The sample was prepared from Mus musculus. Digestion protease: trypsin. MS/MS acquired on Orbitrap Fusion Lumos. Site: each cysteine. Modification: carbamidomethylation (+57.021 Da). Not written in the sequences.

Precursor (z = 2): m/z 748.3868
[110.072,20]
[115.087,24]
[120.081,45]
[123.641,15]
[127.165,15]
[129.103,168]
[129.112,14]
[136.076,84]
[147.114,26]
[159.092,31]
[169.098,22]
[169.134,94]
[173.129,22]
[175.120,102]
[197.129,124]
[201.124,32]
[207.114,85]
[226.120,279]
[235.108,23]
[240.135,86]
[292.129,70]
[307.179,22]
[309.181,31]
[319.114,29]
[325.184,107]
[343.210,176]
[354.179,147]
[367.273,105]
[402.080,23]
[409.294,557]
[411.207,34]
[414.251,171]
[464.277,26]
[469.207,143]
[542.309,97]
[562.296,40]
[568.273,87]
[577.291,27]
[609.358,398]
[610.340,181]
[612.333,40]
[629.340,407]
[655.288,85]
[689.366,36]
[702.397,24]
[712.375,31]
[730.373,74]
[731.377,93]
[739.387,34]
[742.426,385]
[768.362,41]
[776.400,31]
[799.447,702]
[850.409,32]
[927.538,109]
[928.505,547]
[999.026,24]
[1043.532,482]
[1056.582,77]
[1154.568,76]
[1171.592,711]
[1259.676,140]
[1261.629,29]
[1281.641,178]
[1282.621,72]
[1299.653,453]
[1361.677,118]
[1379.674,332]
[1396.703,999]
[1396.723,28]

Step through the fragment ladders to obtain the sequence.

The precursor at m/z 748.3868 with charge 2+ has a neutral mass of 1494.759 Da.

The y series goes from the C-terminus, and its starting value is water plus a proton (19.018):
y1 175.120: +156.102 = R
y3 343.210: +168.090 = a gap consistent with A + P
y4 414.251: +71.041 = A
y5 542.309: +128.058 = Q
y6 629.340: +87.031 = S
y7 742.426: +113.086 = L/I
y8 928.505: +186.079 = W
y9 1043.532: +115.027 = D
y10 1171.592: +128.060 = Q
y11 1299.653: +128.061 = Q
y12 1396.703: +97.050 = P
Final y -> MH+: 99.06 = V

Stepping through the b ions from the N-terminus, beginning from a proton (1.007):
b2 197.129: +196.122 = a gap consistent with P + V
b(n) 568.273: +371.144 = an unassigned stretch

That gives VPQQDWLSQA{168.090}R; these steps do not settle the rest. I and L are not distinguished.

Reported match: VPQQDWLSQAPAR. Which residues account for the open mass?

The gap of 168.090 is PA, calculated 168.090.
Total: 1494.758 Da calculated, 1494.759 Da from the precursor.

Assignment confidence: firm, 99%
Labelled peaks: imm. W = 159.09, int AP = 169.10, a2 = 169.13, int LS-CO = 173.13, y1 = 175.12, b2 = 197.13, int LS = 201.12, int PQ = 226.12, int APA = 240.14, b3-H2O = 307.18, y3 = 343.21, int PQQ = 354.18, y4 = 414.25, int PQQD = 469.21, y5 = 542.31, b5 = 568.27, y10-H2O++ = 577.29, y6 = 629.34, int PQQDW = 655.29, precursor-H2O++ = 739.39, y7 = 742.43, b7-NH3 = 850.41, y8 = 928.51, y9 = 1043.53, y10-NH3 = 1154.57, y10 = 1171.59, y11-H2O = 1281.64, y11-NH3 = 1282.62, y11 = 1299.65, y12-NH3 = 1379.67, y12 = 1396.70